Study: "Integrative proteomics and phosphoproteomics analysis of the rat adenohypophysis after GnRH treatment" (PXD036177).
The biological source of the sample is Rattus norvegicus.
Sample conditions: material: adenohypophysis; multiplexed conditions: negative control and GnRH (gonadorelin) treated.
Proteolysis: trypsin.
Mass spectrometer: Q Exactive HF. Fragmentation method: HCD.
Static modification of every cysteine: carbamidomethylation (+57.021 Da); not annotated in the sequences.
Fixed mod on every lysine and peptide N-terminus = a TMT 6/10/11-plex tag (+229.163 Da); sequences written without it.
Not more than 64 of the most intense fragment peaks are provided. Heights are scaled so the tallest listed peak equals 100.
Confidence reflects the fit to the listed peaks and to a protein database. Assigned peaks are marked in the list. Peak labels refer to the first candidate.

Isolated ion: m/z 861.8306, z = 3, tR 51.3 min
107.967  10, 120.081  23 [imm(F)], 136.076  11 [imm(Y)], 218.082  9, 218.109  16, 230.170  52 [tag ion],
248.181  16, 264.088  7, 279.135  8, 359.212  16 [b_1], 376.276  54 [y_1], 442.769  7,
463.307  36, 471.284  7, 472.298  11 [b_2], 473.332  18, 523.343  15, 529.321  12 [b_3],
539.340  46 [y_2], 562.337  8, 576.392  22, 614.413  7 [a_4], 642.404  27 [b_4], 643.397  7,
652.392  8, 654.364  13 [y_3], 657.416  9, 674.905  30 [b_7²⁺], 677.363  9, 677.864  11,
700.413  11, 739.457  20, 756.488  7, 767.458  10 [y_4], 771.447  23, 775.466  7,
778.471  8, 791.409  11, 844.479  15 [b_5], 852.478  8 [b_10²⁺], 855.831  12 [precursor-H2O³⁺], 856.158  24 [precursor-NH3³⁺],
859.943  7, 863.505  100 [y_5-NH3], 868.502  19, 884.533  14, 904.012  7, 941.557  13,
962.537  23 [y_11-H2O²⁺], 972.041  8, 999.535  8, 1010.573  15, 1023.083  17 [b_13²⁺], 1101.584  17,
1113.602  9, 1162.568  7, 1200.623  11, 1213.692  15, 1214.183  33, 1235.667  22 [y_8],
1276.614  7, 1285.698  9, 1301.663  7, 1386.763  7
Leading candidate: EIGLW[+15.9949]FKPEELIDYK
Match probability: 0.90
Also possible: n/a
Elemental formula: C115[13C]12H194N21[15N]3O32; Theoretical neutral mass: 2582.4605 Da; Share of listed intensity explained: 51%; Bond coverage: 11 of 14; Order not fixed by the main ion series: F6-K7, P8-E10